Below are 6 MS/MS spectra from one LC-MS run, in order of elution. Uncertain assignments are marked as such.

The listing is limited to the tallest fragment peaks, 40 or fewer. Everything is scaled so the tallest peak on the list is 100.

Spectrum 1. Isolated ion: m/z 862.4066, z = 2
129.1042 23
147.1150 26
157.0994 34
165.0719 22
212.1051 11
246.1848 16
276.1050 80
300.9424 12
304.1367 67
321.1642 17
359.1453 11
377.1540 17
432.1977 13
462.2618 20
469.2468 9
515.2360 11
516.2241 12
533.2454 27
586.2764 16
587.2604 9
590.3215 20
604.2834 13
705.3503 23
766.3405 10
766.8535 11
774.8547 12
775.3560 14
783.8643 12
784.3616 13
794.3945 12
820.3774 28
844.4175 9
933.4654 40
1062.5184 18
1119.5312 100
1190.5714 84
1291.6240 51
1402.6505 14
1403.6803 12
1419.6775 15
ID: GVM(+15.99)QTAGELDDQSEVK with an M+1 precursor - firm
Chemical formula: C69H115N19O30S | Neutral mass: 1722.799 Da (M+1 peak)
Interpreted peaks: 1119.5312 y10, 1190.5714 y11, 276.1050 M(+15.99)Q internal, 304.1367 b3, 1291.6240 y12, 933.4654 y8, 157.0994 b2, 820.3774 y7, 533.2454 b5, 147.1150 y1, 705.3503 y6, 129.1042 a2, 462.2618 y4, 590.3215 y5, 1062.5184 y9, 377.1540 M(+15.99)QT internal, 246.1848 y2, 586.2764 b6-18, 1419.6775 y13, 1402.6505 y13-17, 775.3560 y14-17^2+, 784.3616 y14^2+ M+1, 604.2834 b6, 432.1977 b4, 783.8643 y14^2+, 516.2241 b5-17, 774.8547 y14-18^2+, 359.1453 M(+15.99)QT-18 internal, 515.2360 b5-18, 587.2604 b6-17, 469.2468 b5-64

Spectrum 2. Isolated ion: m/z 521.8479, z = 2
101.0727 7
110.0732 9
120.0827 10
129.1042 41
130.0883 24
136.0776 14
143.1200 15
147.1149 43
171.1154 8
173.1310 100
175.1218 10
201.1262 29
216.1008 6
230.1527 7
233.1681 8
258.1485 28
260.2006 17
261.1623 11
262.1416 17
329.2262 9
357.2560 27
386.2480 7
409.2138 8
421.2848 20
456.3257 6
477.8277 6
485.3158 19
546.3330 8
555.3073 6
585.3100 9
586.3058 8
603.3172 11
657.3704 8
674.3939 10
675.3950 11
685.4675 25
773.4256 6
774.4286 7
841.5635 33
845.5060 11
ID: SLGVTKVPIK with an M+1 precursor - firm
Chemical formula: C48H88N12O13 | Neutral mass: 1041.681 Da (M+1 peak)
Interpreted peaks: 173.1310 a2, 147.1149 y1, 129.1042 y1-18, 841.5635 y8, 201.1262 b2, 258.1485 b3, 357.2560 y3, 685.4675 y6, 130.0883 y1-17, 421.2848 y8^2+, 260.2006 y2, 143.1200 LG-28 internal, 171.1154 LG internal, 230.1527 a3, 386.2480 GVTK internal, 456.3257 y4, 477.8277 y9^2+

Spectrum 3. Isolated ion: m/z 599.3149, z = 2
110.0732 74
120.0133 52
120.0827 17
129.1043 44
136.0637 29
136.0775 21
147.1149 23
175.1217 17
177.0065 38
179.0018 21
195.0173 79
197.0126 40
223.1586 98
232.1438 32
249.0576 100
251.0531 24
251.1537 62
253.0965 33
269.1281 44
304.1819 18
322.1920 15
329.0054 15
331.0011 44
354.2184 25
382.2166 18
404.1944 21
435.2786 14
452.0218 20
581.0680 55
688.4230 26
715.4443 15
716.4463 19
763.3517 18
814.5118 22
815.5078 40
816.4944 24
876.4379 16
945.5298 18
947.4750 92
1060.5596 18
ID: HIAIIMDGN(+0.98)GR - good
Chemical formula: C50H84N16O16S | Neutral mass: 1196.615 Da
Interpreted peaks: 223.1586 a2, 947.4750 y9, 110.0732 imm(H), 251.1537 b2, 232.1438 y2, 404.1944 y4, 763.3517 y7, 1060.5596 y10, 304.1819 b3-18, 175.1217 y1, 876.4379 y8, 322.1920 b3, 435.2786 b4

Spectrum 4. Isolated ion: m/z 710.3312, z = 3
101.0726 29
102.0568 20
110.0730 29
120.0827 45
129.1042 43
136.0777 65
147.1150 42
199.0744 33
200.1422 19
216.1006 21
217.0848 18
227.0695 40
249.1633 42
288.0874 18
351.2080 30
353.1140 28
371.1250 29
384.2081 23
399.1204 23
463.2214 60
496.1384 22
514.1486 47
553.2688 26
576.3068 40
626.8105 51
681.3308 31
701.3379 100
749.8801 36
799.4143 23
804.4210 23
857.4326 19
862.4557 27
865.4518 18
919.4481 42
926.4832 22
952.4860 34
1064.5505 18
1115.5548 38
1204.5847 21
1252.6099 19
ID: EDGDDVFVH(+15.99)FSAIQSDGFK - tentative
Neutral mass: 2127.972 Da
Interpreted peaks: 626.8105 y11^2+, 514.1486 b5-18, 120.0827 imm(F), 129.1042 y1-18, 147.1150 y1, 227.0695 b2-18, 749.8801 y13^2+, 952.4860 y9, 681.3308 y6, 351.2080 y3, 101.0726 imm(Q), 110.0730 imm(H), 553.2688 y5, 399.1204 b4-18, 799.4143 y14^2+, 216.1006 QS internal, 102.0568 a1, 1252.6099 y11, 217.0848 a2, 288.0874 DGD internal, 865.4518 y8

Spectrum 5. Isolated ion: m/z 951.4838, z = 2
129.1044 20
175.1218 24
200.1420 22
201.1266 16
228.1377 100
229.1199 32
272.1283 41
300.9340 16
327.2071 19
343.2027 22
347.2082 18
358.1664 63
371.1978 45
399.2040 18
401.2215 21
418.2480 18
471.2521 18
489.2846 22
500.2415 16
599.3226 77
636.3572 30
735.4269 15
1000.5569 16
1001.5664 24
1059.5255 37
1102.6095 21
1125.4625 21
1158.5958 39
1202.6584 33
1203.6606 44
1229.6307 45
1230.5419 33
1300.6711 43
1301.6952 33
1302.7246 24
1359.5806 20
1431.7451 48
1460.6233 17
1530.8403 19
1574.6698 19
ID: IDELMAAVD(-18.01)SYIPTPER - tentative / IDELMAAVDS(-18.01)YIPTPER - tentative
Neutral mass: 1900.953 Da
Interpreted peaks, assuming the first: 599.3226 y5, 358.1664 b3, 1229.6307 y11, 1300.6711 y12, 1158.5958 y10, 1059.5255 y9, 229.1199 b2, 175.1218 y1, 401.2215 y3, 471.2521 b4, 201.1266 a2

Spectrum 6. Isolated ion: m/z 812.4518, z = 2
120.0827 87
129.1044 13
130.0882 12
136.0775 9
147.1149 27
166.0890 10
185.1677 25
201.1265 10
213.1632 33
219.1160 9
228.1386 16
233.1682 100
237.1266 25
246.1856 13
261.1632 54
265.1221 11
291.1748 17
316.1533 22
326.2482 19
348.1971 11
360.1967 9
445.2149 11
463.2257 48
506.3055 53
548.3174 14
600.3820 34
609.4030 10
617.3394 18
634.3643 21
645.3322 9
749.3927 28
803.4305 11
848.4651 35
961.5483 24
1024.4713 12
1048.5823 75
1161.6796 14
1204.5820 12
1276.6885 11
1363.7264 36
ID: FLSDISLVDQP(+15.99)FVK - fair
Neutral mass: 1622.889 Da
Interpreted peaks: 233.1682 a2, 120.0827 imm(F), 1048.5823 y9, 261.1632 b2, 506.3055 y4, 463.2257 b4, 1363.7264 y12, 848.4651 y7, 213.1632 LV internal, 749.3927 y6, 147.1149 y1, 185.1677 LV-28 internal, 961.5483 y8, 316.1533 LSD internal, 634.3643 y5, 617.3394 y5-17, 129.1044 y1-18, 246.1856 y2, 130.0882 y1-17, 348.1971 b3, 445.2149 b4-18, 1276.6885 y11, 201.1265 LS internal, 645.3322 b6-18, 360.1967 P(+15.99)FV internal

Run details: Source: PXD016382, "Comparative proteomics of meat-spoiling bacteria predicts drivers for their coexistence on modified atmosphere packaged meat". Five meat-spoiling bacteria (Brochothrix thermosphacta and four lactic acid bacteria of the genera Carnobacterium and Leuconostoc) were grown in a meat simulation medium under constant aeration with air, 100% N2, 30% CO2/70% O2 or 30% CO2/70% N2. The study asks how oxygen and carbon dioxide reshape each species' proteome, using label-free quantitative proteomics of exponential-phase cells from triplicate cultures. Cells lysed in 8 M urea by bead beating, reduced (DTT), alkylated (chloroacetamide), trypsin digested, desalted; nanoLC C18 50 min gradient on Q Exactive HF-X, DDA, HCD, positive mode, label-free quantification. Conditions of this sample: material: bacterial cells; medium: meat simulation medium; time: exponential growth phase. Peptides were produced with trypsin as the protease. Fragmentation by HCD; spectra measured on Q Exactive HF-X.